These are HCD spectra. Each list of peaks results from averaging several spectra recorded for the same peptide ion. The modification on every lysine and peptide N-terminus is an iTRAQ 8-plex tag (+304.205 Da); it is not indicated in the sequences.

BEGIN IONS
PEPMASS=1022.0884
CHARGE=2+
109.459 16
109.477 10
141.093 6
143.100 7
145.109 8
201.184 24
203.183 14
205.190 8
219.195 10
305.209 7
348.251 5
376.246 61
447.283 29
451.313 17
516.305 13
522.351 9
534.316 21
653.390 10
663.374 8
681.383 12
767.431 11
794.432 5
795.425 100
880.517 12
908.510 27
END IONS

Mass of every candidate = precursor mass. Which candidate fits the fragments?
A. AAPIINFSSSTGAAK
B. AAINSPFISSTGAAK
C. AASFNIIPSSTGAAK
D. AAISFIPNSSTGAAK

C = AASFNIIPSSTGAAK. Matched b and y ions: 4 for A, 4 for B, 8 for C and 4 for D.

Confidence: almost certain
Matched peaks: whole tag 305.209; a1 348.251; b1 376.246; b2 447.283; y1 451.313; b3-H2O 516.305; y2 522.351; b3 534.316; a4 653.390; b4-H2O 663.374; b4 681.383; a5 767.431; b5 795.425; a6 880.517; b6 908.510